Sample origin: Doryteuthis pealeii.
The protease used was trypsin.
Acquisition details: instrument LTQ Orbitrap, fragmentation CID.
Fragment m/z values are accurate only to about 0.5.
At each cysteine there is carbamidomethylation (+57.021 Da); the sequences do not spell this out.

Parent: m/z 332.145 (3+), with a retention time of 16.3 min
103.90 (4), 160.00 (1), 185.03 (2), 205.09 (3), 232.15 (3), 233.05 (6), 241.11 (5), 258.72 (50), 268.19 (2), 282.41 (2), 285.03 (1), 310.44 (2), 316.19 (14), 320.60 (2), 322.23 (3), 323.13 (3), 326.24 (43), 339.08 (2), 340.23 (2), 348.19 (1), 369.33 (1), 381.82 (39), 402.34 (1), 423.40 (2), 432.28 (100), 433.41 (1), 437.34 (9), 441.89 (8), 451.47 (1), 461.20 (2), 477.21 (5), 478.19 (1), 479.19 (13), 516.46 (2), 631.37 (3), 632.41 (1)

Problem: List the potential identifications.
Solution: MTMDFHGR
ID confidence: 0.99

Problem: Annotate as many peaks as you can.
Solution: 185.03 y3++ | 205.09 a2 | 232.15 y2 | 233.05 b2 | 258.72 y4++ | 316.19 y5++ | 326.24 prec-H2O+++ | 381.82 y6++ | 423.40 y7-H2O++ | 432.28 y7++ | 461.20 b4-H2O | 479.19 b4 | 631.37 y5 | 632.41 y5 M+1